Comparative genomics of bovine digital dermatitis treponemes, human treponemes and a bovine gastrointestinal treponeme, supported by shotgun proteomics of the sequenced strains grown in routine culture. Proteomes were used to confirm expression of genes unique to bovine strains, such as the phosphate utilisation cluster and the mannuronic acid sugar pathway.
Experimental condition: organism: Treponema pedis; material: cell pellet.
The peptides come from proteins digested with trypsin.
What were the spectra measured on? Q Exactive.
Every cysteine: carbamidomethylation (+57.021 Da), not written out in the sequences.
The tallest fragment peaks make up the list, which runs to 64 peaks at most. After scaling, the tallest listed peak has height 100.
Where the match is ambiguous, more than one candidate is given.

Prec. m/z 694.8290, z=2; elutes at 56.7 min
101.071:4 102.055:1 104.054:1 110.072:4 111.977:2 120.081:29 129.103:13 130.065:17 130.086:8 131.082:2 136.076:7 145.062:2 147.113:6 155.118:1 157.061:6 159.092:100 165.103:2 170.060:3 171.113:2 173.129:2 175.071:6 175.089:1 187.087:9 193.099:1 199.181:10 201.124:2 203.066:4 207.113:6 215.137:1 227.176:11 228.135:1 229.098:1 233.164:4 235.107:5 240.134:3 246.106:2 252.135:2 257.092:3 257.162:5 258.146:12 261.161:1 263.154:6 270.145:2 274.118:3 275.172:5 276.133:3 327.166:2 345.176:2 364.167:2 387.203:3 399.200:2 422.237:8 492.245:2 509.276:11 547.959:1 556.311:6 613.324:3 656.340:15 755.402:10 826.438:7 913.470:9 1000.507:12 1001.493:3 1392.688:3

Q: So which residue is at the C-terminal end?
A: Lysine (K).

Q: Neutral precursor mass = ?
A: First m/z − 1.00728, then × 2: 1387.643 Da.

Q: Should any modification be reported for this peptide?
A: The answer is no.

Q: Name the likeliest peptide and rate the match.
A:
1) SDWSSAVFSFQK (prob. 0.99)

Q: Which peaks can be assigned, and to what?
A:
- imm. Q, 101.071
- imm. F, 120.081
- y1-H2O, 129.103
- y1-NH3, 130.086
- y1, 147.113
- imm. W, 159.092
- int AV, 171.113
- a2, 175.071
- b2, 203.066
- int FS-CO, 207.113
- int FS, 235.107
- int SSA, 246.106
- y2-H2O, 257.162
- y2-NH3, 258.146
- int WS, 274.118
- y2, 275.172
- int FQ, 276.133
- int SSAV, 345.176
- y3, 422.237
- y4-NH3, 492.245
- y4, 509.276
- y5, 656.340
- y6, 755.402
- y7, 826.438
- y8, 913.470
- y9, 1000.507

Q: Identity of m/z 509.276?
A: m/z 509.276 is identified as y4, representing the last 4 residues (SFQK), charge 1+.

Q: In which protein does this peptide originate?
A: Uncharacterized protein (TPE_1131, S5ZM22, Treponema pedis), residues 36 to 47.

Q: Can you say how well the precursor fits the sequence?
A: theoretical_mz=694.8277; error=+1.9 ppm.